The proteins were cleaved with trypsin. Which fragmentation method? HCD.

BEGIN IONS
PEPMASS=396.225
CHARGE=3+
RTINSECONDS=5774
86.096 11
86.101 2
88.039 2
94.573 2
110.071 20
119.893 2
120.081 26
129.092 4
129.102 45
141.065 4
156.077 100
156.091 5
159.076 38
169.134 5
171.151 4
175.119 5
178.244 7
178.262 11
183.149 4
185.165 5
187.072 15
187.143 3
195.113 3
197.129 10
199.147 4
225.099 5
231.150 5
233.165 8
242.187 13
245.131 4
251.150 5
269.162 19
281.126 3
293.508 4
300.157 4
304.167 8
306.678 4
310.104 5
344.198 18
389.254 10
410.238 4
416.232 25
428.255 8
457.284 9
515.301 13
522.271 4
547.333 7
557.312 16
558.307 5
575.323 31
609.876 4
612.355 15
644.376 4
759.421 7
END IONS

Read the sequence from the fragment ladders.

Precursor record: m/z 396.225 | charge 3+ | neutral mass 1185.653 Da.

Here is the y series, read from the C-terminus and starting from water plus a proton (19.018):
y1 156.077: +137.059 = H
y2 269.162: +113.085 = L/I
y3 416.232: +147.070 = F
y4 515.301: +99.069 = V
y5 612.355: +97.054 = P
y6 759.421: +147.066 = F
End of the y ladder to MH+: 427.24 = a stretch of undetermined residues

Reading the b ions from the N-terminus, with a proton (1.007) as the start:
b(n) 187.072: +186.065 = a gap that may be W, or A + D, or E + G (this step gives no order)
b(n) 300.157: +113.085 = L/I
b(n) 428.255: +128.098 = K
b(n) 575.323: +147.068 = F

The steps fix {186.065}LKFPVFLH, where a mass stands for residues that they leave open. Read L as L or I.

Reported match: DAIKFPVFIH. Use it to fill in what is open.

186.065: DA, 186.064 by calculation
Whole peptide: calculated 1185.655 Da, measured 1185.653.

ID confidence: 0.99
Peak assignments: {"y1": 156.077, "a2": 159.076, "b5": 575.323, "F immonium": 120.081, "y3": 416.232, "H immonium": 110.071, "y2": 269.162, "internal FPV": 344.198, "b5-H2O": 557.312, "b2": 187.072, "y5": 612.355, "y4": 515.301, "internal IK": 242.187, "L/I immonium": 86.096, "internal PV": 197.129, "internal IKF": 389.254, "internal PVFI": 457.284, "b4": 428.255, "y6": 759.421, "internal PV-CO": 169.134, "y2-H2O": 251.150, "y5++": 306.678, "b3": 300.157, "internal FP": 245.131, "b4-H2O": 410.238, "a1": 88.039}